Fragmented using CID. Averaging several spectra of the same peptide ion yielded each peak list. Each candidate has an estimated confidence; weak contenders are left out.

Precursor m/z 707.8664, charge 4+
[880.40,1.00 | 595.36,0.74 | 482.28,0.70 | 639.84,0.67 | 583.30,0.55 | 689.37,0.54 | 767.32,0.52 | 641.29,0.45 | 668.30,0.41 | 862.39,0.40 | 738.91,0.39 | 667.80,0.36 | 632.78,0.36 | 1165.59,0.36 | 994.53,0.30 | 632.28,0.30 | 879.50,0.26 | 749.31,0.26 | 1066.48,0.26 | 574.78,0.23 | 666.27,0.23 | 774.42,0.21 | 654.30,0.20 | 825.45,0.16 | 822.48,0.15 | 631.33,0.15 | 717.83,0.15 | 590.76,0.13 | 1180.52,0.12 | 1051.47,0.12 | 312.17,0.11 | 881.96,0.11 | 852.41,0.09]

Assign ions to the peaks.
312.17 y2 +HR
482.28 y4 +GI
595.36 y5 +I
822.48 y7 +NI
879.50 y8 +G
994.53 y9 +N(deam)
1165.59 y11 +GN
583.30 y11^2
639.84 y12^2 +I
689.37 y13^2 +V
738.91 y14^2 +V
774.42 y15^2 +A
881.96 y17^2 +NT
666.27 b6
767.32 b7 +T
880.40 b8 +I
1066.48 b9 +W
1180.52 b10 +N
590.76 b10^2
641.29 b11^2 +T
574.78 y11-NH3^2
631.33 y12-NH3^2
749.31 b7-H2O
862.39 b8-H2O
632.28 b11-H2O^2
667.80 b12-H2O^2
717.83 b13-NH3^2
852.41 b16-NH3^2
632.78 b11-H2O^2 13C
668.30 b12-H2O^2 13C

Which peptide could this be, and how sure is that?
DINHGETIWNTAVVIGNN(deam)GNIIGIHR
Match probability: 0.95

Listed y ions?
y2, y4, y5, y7, y8, y9, y11, y12, y13, y14, y15 and y17.

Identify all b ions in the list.
b6, b7, b8, b9, b10 and b11.

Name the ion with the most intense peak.
m/z: 880.40 | Ion: b8 | Description: the first 8 residues (DINHGETI), charge 1+

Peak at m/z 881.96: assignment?
The annotation at m/z 881.96 is y17^2, which stands for the last 17 residues (NTAVVIGNNGNIIGIHR), charge 2+.